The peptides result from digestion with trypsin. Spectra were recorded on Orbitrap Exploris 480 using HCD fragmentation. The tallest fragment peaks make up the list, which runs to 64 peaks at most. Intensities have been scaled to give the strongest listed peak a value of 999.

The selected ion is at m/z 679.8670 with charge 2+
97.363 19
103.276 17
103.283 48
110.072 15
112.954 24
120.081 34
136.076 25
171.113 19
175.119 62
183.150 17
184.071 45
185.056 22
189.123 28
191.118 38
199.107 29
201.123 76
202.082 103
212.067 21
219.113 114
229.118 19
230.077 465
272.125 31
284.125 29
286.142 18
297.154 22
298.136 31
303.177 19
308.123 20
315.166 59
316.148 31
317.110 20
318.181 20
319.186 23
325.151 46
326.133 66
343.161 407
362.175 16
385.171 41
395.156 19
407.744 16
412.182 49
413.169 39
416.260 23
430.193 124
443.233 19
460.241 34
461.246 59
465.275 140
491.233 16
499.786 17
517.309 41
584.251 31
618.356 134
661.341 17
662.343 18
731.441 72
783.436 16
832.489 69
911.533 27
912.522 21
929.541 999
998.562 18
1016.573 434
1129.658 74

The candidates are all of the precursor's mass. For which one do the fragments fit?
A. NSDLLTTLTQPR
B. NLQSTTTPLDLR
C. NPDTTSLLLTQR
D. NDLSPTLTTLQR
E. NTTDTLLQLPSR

The answer is D, NDLSPTLTTLQR. A count of matched b and y ions gives 6 for A, 2 for B, 3 for C, 14 for D and 1 for E.

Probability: 99%
Fragment ions: 171.11 [internal-PT-CO] | 175.12 [y1] | 199.11 [internal-PT] | 201.12 [internal-LS] | 202.08 [a2] | 212.07 [b2-H2O] | 229.12 [internal-DL] | 230.08 [b2] | 286.14 [internal-SPT] | 303.18 [y2] | 315.17 [a3] | 316.15 [internal-DLS] | 325.15 [b3-H2O] | 326.13 [b3-NH3] | 343.16 [b3] | 407.74 [y7-H2O++] | 412.18 [b4-H2O] | 413.17 [b4-NH3] | 416.26 [y3] | 430.19 [b4] | 465.28 [y8++] | 499.79 [y9-H2O++] | 517.31 [y4] | 618.36 [y5] | 731.44 [y6] | 832.49 [y7] | 911.53 [y8-H2O] | 912.52 [y8-NH3] | 929.54 [y8] | 998.56 [y9-H2O] | 1016.57 [y9] | 1129.66 [y10]